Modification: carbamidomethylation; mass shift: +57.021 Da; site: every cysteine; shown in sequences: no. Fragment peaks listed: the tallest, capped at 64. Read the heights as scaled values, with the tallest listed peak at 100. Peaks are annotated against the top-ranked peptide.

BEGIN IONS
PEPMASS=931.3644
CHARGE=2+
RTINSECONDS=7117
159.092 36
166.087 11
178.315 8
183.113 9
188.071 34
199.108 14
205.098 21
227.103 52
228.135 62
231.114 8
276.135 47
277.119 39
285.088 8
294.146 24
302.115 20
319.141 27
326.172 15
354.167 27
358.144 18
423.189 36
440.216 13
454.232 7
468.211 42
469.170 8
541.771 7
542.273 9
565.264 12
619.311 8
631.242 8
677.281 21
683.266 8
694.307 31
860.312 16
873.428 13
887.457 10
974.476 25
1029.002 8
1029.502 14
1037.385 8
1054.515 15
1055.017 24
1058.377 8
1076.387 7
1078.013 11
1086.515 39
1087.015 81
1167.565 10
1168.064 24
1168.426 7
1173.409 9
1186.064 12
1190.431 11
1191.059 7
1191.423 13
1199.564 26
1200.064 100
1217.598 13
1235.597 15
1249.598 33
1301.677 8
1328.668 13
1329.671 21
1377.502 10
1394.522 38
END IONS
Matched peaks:
* 205.098 = y1 +W
* 319.141 = y2 +N
* 1037.385 = y9
* 1168.426 = y10 +M
* 1394.522 = y12 +PE
* 354.167 = b3 +(-17.03)-QEL
* 468.211 = b4 +N
* 565.264 = b5 +P
* 694.307 = b6 +E
* 302.115 = y2-NH3
* 1377.502 = y12-NH3
* 677.281 = b6-NH3
* 326.172 = a3
* 440.216 = a4
* 358.144 = PEM internal
* 454.232 = ELNP internal
* 631.242 = PEMGTD internal
* 159.092 = immonium W
Top hit: (-17.03)-QELNPEMGTDNDSENW
Confidence in the match: 90%
Mods: cyclisation to pyroglutamate on the N-terminus
Chemical formula: C76H108N20O33S
Precursor error: +1.8 ppm
Cleavages seen: 7 of 15
Organism: Homo sapiens
Neutral mass: 1860.714 Da

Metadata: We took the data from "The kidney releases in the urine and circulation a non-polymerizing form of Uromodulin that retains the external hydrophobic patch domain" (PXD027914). Derived from Homo sapiens. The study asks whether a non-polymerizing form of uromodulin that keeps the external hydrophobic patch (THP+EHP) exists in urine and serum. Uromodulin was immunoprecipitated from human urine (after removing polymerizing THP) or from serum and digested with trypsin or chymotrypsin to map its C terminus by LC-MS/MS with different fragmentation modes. The sample: method: Orbitrap Fusion Lumos, chymotrypsin digest, EThcD. Peptides were produced with chymotrypsin as the protease. Fragmented using HCD.